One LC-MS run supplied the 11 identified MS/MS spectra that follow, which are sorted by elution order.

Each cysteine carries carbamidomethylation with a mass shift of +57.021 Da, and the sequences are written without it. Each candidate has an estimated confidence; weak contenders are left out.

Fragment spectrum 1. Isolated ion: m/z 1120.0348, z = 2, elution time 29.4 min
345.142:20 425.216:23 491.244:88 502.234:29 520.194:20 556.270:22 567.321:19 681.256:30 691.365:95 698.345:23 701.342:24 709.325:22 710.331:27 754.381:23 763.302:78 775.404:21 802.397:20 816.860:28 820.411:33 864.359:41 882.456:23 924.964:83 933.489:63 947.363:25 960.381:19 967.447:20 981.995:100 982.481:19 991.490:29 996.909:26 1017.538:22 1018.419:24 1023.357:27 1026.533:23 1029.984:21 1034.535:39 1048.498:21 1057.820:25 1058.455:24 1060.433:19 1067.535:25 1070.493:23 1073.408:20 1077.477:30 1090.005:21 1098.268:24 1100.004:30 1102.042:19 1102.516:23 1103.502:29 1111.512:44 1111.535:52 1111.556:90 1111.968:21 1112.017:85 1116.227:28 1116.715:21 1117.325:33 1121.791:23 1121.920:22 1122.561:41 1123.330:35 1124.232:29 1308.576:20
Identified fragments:
691.365	y6+
491.244	y4+
924.964	y16++
763.302	b7+
933.489	y8+
1111.512	prec-NH3++
864.359	b8+
1034.535	y9+
820.411	y7+
1077.477	b10+
816.860	b15-NH3++
710.331	b13++
701.342	b13-H2O++
520.194	b5+
802.397	y7-H2O+
345.142	internal NET
982.481	y17++
960.381	b9-H2O+
1060.433	b10-NH3+
Proposed sequence: STSDEKDTNVQTIETVNETK - 99%

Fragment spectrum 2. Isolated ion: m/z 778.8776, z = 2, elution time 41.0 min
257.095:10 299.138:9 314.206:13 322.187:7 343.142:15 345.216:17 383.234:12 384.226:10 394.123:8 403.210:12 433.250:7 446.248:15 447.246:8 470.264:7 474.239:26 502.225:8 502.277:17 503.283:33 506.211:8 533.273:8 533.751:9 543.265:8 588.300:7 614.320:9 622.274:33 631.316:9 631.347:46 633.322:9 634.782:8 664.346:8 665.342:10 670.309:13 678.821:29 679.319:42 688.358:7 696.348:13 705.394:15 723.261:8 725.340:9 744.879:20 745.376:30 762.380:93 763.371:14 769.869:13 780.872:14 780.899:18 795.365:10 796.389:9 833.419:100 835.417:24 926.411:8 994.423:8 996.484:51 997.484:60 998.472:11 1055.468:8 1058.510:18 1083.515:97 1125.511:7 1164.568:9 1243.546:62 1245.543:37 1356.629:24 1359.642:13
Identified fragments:
833.419	y8+
1083.515	y10+
762.380	y7+
1243.546	y11+
997.484	y9+ iso1
996.484	y9+
631.347	y6+
679.319	y12++ iso1
622.274	y11++
503.283	y5+
678.821	y12++
474.239	b4+
1356.629	y12+
345.216	y3+
670.309	y12-NH3++
769.869	prec-H2O++
314.206	b3+
795.365	b7+
533.751	y10-NH3++
614.320	y6-NH3+
543.265	b5-H2O+
926.411	b8+
1125.511	b10+
Proposed sequence: TVLCSYAMQASTPK - 99%

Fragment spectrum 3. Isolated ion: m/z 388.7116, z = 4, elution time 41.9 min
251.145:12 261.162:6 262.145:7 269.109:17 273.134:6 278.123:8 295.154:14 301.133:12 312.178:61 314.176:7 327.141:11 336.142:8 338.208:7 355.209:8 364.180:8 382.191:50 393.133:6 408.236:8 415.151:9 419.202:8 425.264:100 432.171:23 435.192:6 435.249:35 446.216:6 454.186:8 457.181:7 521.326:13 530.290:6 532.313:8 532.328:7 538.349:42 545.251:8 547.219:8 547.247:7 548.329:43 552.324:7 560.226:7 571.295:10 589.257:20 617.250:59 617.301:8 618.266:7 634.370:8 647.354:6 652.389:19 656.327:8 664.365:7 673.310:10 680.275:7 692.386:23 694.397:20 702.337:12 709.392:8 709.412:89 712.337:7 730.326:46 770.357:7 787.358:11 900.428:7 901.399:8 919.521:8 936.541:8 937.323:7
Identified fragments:
425.264	y3+
709.412	y6+
312.178	y2+
382.191	b3+
730.326	b7+
538.349	y4+
692.386	y6-NH3+
432.171	internal MHY
652.389	y5+
269.109	internal MH
295.154	y2-NH3+
521.326	y4-NH3+
702.337	a7+
673.310	b6+
408.236	y3-NH3+
364.180	b3-H2O+
545.251	b4+
355.209	y6++
919.521	y9-NH3+
936.541	y9+
900.428	b9+
712.337	b7-H2O+
261.162	y4-NH3++
273.134	b4++
Proposed sequence: LMHYAGGIGNILHR - 99%

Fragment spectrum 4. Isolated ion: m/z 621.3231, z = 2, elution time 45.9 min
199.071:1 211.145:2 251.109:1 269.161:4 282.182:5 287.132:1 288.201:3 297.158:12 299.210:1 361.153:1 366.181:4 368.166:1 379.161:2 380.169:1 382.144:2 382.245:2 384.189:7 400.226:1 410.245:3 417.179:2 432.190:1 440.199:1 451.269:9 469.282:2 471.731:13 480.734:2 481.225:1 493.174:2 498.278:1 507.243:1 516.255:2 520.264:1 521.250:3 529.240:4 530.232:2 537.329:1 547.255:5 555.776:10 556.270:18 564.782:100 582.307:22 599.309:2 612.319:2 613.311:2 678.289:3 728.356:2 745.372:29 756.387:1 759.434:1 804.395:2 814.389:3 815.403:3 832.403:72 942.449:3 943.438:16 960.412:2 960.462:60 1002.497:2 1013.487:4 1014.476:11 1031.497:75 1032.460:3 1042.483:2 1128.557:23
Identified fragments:
564.782	y9++
1031.497	y8+
832.403	y6+
960.462	y7+
745.372	y5+
1128.557	y9+
582.307	y4+
556.270	y9-NH3++
943.438	y7-NH3+
471.731	y7-H2O++
297.158	internal PAQ
1014.476	y8-NH3+
555.776	y9-H2O++
451.269	y3+
384.189	internal PAQS
547.255	internal PAQSY
282.182	b3+
1013.487	y8-H2O+
814.389	y6-H2O+
942.449	y7-H2O+
410.245	b4+
288.201	y2+
678.289	internal PAQSYM
516.255	y8++
379.161	internal QSY
612.319	prec-H2O++
211.145	b2+
382.144	internal SYM
382.245	a4+
728.356	y5-NH3+
480.734	y7++
361.153	internal QSY-H2O
507.243	y8-H2O++
Proposed sequence: IPAQSYMYLR - 99%

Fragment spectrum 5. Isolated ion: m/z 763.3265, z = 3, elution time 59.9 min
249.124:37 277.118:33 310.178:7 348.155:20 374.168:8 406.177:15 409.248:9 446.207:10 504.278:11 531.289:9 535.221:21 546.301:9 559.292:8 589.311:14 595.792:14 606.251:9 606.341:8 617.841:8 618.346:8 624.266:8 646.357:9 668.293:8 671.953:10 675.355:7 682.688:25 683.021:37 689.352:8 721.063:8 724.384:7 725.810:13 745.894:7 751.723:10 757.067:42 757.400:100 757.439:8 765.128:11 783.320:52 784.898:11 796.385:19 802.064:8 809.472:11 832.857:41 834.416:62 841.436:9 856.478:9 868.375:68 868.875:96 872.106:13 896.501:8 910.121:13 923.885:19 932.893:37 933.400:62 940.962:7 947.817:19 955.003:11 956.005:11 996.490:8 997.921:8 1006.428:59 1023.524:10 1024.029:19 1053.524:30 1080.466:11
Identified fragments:
868.875	y14++ iso1
868.375	y14++
933.400	y15++ iso1
1006.428	y16++
783.320	y12++
832.857	y13++
932.893	y15++
249.124	a2+
277.118	b2+
535.221	b4-H2O+
348.155	internal FEA
923.885	y15-H2O++
406.177	b3-H2O+
725.810	y11++
546.301	y4+
409.248	y3+
606.251	b5-H2O+
668.293	y10++
997.921	y16-NH3++
624.266	b5+
310.178	y2+
675.355	y5+
Proposed sequence: EFFEAVDDACHEYEHVYK - 99%

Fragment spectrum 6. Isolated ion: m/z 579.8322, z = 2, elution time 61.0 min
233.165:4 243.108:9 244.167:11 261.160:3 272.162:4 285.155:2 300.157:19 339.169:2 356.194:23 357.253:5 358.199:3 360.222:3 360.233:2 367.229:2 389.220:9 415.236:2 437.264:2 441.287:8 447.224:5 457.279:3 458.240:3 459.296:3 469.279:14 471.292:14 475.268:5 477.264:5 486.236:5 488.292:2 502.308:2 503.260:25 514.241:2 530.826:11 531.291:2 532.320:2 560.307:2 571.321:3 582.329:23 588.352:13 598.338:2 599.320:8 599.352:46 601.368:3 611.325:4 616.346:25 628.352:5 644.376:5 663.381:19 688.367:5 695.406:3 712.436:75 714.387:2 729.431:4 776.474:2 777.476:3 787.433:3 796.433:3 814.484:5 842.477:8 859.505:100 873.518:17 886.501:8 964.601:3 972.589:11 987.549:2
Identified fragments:
859.505	y7+
712.436	y6+
599.352	y5+
503.260	internal FIQN
582.329	y5-NH3+
356.194	internal IQN
300.157	b3+
471.292	y4+
469.279	internal IQNL
244.167	y2+
972.589	y8+
389.220	internal FIQ
243.108	internal QN
842.477	y7-NH3+
447.224	b4+
357.253	y3+
688.367	b6+
272.162	a3+
233.165	internal IF-CO
695.406	y6-NH3+
571.321	prec-NH3++
261.160	internal IF
560.307	b5+
Proposed sequence: DAIFIQNLPK - 99%

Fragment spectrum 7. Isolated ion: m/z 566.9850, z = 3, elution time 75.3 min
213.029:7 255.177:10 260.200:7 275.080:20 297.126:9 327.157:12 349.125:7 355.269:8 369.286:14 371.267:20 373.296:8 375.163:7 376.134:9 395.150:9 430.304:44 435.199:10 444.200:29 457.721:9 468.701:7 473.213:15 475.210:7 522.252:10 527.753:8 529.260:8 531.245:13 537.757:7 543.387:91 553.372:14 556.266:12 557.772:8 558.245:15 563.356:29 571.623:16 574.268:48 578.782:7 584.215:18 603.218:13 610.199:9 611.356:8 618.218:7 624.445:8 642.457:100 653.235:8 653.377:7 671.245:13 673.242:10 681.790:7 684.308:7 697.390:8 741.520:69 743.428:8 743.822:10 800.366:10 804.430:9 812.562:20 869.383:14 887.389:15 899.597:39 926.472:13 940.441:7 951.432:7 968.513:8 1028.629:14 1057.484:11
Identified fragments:
642.457	y6+
543.387	y5+
741.520	y7+
574.268	b5+
430.304	y4+
899.597	y9+
563.356	y11++
371.267	y7++
275.080	internal CN
812.562	y8+
473.213	b4+
887.389	b8+
869.383	b8-H2O+
1028.629	y10+
1057.484	b10+
800.366	b7+
355.269	y3-H2O+
260.200	y2+
Proposed sequence: VVCNTPESAVVLGLLK - 99%

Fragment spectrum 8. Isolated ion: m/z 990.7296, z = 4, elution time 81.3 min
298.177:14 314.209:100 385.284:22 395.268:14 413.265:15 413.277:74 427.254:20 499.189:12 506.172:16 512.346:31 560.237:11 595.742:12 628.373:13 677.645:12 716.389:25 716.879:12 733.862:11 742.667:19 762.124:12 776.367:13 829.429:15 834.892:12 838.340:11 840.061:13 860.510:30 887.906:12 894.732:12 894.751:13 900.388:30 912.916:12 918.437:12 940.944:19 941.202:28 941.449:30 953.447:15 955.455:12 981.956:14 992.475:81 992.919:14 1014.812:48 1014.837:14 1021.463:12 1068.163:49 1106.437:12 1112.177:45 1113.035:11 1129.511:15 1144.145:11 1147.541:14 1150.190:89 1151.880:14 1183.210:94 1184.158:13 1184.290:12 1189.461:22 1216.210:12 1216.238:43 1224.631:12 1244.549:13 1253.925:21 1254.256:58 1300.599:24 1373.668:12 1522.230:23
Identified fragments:
314.209	b3+
1183.210	y32+++
1150.190	y31+++
413.277	b4+
1254.256	y34+++ iso1
1068.163	y29+++
1014.812	y28+++
1216.238	y33+++
512.346	b5+
860.510	y8+
716.389	y13++
385.284	a4+
1253.925	y34+++
427.254	internal LVVD
506.172	internal VDMC
953.447	y17++
981.956	y18++
395.268	b4-H2O+
1147.541	y21++
840.061	y23+++
1373.668	y25++
918.437	b8+
Proposed sequence: TVLVVDMCPQADLSHAFLGDDEDGHDYVSQIGSLKK - 90%

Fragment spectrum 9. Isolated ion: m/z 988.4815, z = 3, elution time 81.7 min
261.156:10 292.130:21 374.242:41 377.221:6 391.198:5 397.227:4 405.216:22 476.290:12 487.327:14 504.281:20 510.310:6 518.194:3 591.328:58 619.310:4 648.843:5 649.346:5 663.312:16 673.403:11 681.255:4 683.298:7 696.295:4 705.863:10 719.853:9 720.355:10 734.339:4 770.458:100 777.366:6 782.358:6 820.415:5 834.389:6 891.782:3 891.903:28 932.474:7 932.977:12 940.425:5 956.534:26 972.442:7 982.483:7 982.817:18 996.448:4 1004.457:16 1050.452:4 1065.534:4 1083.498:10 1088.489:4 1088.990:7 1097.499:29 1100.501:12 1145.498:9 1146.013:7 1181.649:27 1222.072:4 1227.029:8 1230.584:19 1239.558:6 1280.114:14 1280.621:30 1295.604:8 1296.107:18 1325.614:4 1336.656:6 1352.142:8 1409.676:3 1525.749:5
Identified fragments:
770.458	y6+
374.242	y3+
1280.621	y21++ iso1
1097.499	b19++
891.903	b16++
956.534	y7+
405.216	b4+
292.130	b3+
504.281	b5+
1230.584	y20++
982.817	prec-NH3+++
1296.107	b22++ iso1
663.312	b12++
487.327	y4+
1280.114	y21++
1100.501	b10+
476.290	a5+
673.403	y5+
720.355	b13++ iso1
261.156	y2+
719.853	b13++
1352.142	b23++
1295.604	b22++
683.298	internal PQIDND
1088.990	b19-NH3++
972.442	b9+
982.483	prec-H2O+++
1336.656	y22++
510.310	internal PWII
377.221	y6-NH3++
777.366	b14++
834.389	b15++
940.425	b17++
619.310	b6+
1222.072	y20-NH3++
1325.614	b12+
734.339	b7+
Proposed sequence: GYALVDDTHQPQIDNDPKWPWIINK - 90%

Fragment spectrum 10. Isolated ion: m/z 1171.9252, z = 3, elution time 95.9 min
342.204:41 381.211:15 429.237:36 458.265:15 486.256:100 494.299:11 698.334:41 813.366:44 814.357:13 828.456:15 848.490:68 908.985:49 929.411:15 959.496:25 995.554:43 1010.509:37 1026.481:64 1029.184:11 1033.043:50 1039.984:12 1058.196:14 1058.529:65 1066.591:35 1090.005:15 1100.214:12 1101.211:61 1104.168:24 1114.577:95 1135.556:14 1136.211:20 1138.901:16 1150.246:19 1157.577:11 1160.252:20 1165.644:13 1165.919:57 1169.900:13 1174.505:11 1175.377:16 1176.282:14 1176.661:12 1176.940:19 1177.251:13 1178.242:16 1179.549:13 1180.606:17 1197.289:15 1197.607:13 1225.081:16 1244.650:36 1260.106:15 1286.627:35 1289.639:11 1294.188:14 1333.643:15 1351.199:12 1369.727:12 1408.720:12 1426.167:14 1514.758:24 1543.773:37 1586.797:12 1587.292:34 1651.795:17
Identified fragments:
486.256	b5+
1114.577	y21++
848.490	y8+
1026.481	b10+
1101.211	y31+++
1165.919	prec-H2O+++
1033.043	y20++
908.985	y18++
813.366	b8+
995.554	y9+
698.334	b7+
342.204	b3+
429.237	b4+
1244.650	y23++
1286.627	b12+
1066.591	y10+
1587.292	y30++ iso1
959.496	y19++
1514.758	y28++
1138.901	y32+++
458.265	a5+
1333.643	b25++
1260.106	b24++
381.211	y3+
1090.005	b20++
1058.196	y30+++
1294.188	y24++
1165.644	y11+
1408.720	y26++
1586.797	y30++
1351.199	y25++
494.299	y4+
Proposed sequence: VLESGPDDNVFIYFTDHGATGLVAFPTGVLYAK - 99%

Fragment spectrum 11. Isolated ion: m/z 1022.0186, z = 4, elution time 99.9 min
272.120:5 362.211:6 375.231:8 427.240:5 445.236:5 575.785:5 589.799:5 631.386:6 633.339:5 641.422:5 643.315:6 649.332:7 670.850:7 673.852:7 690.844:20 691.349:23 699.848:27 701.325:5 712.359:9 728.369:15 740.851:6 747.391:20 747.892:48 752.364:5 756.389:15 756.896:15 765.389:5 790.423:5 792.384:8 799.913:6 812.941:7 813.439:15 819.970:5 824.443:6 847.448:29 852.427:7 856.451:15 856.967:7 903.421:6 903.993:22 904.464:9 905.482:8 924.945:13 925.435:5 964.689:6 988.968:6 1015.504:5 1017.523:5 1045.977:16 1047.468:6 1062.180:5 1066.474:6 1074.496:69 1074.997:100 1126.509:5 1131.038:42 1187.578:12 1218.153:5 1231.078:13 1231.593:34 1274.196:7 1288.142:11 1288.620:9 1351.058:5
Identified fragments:
1074.997	y19++ iso1
1074.496	y19++
747.892	b12-NH3++
1131.038	y20++
847.448	b14-H2O++
699.848	b11++
691.349	b11-NH3++
903.993	b15-H2O++
690.844	b11-H2O++
747.391	b12-H2O++
1045.977	y18++
756.896	b12++ iso1
756.389	b12++
856.451	b14++
1231.078	y22++
1187.578	y21++
904.464	y8+
792.384	y14++
375.231	y3+
649.332	b10++
812.941	b13++
790.423	y7+
575.785	b9++
1017.523	prec-H2O++++
445.236	b4+
Proposed sequence: TTELDKYWLFTLLSLIGDQYTEDAQHVNGCVVSIR - 90%

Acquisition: The sample under study is from Adineta vaga. Sample details: material: whole animal soluble protein extract. Digested with trypsin. Note that the instrument was timsTOF Pro.